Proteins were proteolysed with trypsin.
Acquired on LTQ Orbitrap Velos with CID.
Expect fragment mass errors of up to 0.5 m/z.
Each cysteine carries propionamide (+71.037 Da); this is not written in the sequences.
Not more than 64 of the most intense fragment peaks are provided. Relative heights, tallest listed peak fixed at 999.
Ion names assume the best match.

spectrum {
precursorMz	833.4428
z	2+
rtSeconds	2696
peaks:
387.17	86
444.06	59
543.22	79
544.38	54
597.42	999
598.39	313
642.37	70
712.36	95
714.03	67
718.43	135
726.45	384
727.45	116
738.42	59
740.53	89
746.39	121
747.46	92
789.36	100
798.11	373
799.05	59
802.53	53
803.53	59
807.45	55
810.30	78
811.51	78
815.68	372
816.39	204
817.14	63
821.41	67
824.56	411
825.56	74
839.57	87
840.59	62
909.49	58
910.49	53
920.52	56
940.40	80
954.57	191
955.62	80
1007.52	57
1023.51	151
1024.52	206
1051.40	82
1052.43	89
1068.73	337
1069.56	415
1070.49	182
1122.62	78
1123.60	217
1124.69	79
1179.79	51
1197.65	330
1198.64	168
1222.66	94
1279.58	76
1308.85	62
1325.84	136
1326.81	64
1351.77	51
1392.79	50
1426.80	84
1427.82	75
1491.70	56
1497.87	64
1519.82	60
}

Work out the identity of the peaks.
387.17 y_3 +IVR, 597.42 y_5 +PI, 726.45 y_6 +E, 839.57 y_7 +L, 954.57 y_8 +D, 1068.73 y_9 +N, 1197.65 y_10 +E, 1325.84 y_11 +Q, 1426.80 y_12 +T, 714.03 y_12++, 1497.87 y_13 +A, 798.11 y_14++ +P, 712.36 b_7, 940.40 b_9 +DL, 1069.56 b_10 +E, 1279.58 b_12 +PI, 1392.79 b_13 +I, 1491.70 b_14 +V, 1179.79 y_10-H2O, 740.53 y_13-H2O++, 810.30 b_8-NH3, 1052.43 b_10-NH3, 824.56 p-H2O++, 727.45 y_6 M+1, 955.62 y_8 M+1, 1070.49 b_10 M+1, 1198.64 y_10 M+1, 1326.81 y_11 M+1, 1427.82 y_12 M+1

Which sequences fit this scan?
* APATQENDLEPIIVR | 0.99